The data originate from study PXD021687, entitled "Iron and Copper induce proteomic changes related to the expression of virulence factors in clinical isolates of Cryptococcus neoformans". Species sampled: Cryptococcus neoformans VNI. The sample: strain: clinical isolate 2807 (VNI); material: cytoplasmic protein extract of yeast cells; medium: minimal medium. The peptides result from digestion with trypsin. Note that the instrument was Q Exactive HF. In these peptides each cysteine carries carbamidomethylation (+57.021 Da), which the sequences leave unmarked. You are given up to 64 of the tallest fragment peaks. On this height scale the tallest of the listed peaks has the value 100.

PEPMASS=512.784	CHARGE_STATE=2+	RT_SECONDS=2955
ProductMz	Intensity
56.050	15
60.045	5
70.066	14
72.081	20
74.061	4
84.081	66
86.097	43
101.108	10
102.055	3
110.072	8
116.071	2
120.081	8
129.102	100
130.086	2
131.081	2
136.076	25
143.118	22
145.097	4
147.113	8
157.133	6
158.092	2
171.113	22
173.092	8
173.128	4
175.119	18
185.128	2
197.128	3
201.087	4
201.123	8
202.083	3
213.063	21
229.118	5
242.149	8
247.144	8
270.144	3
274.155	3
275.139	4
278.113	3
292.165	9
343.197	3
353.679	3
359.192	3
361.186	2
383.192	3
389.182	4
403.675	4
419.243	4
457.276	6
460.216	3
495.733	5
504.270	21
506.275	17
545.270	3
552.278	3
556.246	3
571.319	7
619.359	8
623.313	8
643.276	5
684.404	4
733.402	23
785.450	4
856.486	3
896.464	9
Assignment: KYNLSMLR
Reliability: 99%
Modifications: none
Formula: C45H77N13O12S
Calculated mass: 1023.5535 Da
Matched intensity: 41%
Bond coverage: 6 of 7
Precursor neutral mass: 1023.553 Da
Peak assignments: immonium S at 60.045, immonium K-17 at 84.081, immonium L/I at 86.097, a1 at 101.108, immonium Y at 136.076, y1-17 at 158.092, y1 at 175.119, b2-18 at 274.155, b2-17 at 275.139, b2 at 292.165, b3-17 at 389.182, y3 at 419.243, precursor-17(2+) at 504.270, y4 at 506.275, y5 at 619.359, y6 at 733.402, y7 at 896.464